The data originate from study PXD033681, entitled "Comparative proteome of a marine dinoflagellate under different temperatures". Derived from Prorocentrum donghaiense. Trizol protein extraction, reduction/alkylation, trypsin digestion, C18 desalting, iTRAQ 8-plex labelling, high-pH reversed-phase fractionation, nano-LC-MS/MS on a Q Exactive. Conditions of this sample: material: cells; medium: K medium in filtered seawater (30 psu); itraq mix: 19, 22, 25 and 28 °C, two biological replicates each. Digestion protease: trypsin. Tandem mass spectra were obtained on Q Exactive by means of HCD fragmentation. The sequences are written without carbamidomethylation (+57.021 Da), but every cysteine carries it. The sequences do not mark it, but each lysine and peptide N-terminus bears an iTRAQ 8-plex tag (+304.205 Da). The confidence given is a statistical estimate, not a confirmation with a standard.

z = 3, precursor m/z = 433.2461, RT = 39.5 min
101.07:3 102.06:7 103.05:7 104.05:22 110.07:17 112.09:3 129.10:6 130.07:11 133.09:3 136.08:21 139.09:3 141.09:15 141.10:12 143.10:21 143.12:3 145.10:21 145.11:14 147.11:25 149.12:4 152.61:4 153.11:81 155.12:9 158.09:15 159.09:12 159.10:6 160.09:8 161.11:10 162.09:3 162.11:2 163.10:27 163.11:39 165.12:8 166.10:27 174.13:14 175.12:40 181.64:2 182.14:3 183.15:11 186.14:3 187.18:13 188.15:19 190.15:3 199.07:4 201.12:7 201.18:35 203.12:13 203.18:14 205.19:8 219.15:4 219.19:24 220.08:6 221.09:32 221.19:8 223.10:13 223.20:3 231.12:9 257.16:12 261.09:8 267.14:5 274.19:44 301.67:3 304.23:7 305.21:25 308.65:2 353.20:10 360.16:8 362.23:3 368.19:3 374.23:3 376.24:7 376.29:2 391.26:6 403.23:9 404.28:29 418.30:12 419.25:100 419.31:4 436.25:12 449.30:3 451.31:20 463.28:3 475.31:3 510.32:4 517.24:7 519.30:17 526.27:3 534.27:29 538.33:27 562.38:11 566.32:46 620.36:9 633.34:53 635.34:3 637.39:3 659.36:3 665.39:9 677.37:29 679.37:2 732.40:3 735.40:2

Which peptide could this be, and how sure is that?
#1 NFVVMEVR (0.99)

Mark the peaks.
175.12 = y1+; 274.19 = y2+; 403.23 = y3+; 534.27 = y4+; 633.34 = y5+; 732.40 = y6+; 419.25 = b1+; 566.32 = b2+; 665.39 = b3+; 158.09 = y1-NH3+; 257.16 = y2-NH3+; 517.24 = y4-NH3+; 391.26 = a1+; 538.33 = a2+; 637.39 = a3+; 360.16 = internal VME; 102.06 = immonium E; 104.05 = immonium M; 112.09 = immonium R-NH3; 305.21 = cleaved tag

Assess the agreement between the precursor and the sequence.
The expected m/z is 433.2462, making the error -0.2 ppm.

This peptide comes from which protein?
B30.2/SPRY domain-containing protein (PCOR1329_LOCUS33903, A0ABN9SZ08, Prorocentrum cordatum), residues 835 to 842.

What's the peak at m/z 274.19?
Peak at m/z 274.19, assigned y2+: the last 2 residues (VR), charge 1+.

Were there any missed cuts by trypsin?
None were missed.